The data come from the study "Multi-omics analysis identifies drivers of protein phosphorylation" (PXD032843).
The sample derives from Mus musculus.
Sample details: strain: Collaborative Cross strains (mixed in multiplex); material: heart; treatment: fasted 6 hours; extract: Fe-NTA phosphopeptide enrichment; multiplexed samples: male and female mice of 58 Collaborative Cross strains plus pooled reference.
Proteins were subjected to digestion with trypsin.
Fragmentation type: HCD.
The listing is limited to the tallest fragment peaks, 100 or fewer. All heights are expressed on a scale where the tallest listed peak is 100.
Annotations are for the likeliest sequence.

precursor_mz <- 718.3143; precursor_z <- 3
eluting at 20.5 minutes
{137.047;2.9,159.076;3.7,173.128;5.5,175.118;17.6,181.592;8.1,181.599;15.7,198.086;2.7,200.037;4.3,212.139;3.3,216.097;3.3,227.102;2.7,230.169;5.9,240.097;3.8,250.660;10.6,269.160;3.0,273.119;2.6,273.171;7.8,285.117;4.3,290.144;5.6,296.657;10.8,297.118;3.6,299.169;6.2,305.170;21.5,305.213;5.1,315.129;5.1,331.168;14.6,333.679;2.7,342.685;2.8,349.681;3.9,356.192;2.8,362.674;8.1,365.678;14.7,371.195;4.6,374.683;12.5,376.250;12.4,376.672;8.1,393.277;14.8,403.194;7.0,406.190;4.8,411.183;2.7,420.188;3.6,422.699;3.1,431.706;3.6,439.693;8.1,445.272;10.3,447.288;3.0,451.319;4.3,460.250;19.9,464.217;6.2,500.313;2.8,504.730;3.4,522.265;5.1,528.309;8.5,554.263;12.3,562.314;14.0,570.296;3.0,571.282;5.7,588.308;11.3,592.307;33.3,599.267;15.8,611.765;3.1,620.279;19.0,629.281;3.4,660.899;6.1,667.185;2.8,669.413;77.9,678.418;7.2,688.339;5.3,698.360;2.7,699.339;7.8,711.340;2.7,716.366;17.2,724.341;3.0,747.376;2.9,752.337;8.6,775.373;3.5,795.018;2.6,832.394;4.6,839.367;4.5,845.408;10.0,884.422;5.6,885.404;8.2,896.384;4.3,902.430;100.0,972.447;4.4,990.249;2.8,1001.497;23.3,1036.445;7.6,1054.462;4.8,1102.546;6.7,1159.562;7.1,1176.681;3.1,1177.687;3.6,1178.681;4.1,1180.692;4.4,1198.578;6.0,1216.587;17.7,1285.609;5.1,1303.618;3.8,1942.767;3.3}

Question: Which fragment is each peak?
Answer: 175.118 (y1), 290.144 (y2), 460.250 (y4), 588.308 (y5), 716.366 (y6), 845.408 (y7), 902.430 (y8), 1001.497 (y9), 1102.546 (y10), 1159.562 (y11), 1216.587 (y12), 1303.618 (y13), 376.250 (b1), 273.119 (y2-NH3), 570.296 (y5-H2O), 571.282 (y5-NH3), 698.360 (y6-H2O), 699.339 (y6-NH3), 349.681 (y6-H2O++), 884.422 (y8-H2O), 885.404 (y8-NH3), 1198.578 (y12-H2O), 1285.609 (y13-H2O), 445.272 (b2-H3PO4), 592.307 (b3-H3PO4), 752.337 (b4-H3PO4), 839.367 (b5-H3PO4), 896.384 (b6-H3PO4), 1054.462 (b8-H3PO4), 159.076 (internal-GT), 198.086 (internal-GGT-H2O), 216.097 (internal-GGT), 297.118 (internal-GEQ-H2O), 299.169 (internal-QGL), 315.129 (internal-GEQ), 305.213 (cleaved tag)

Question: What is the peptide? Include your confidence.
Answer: (tmtpro)-AS(ph)M(ox)C(cam)SGGTVGEQQGLDR
Match probability: 99%

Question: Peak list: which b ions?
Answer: b1.

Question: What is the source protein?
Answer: FH1/FH2 domain-containing protein 3 (Fhod3, Q76LL6), residues 344 to 360.

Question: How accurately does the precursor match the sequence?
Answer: Error -1.9 ppm vs. calculated m/z 718.3156.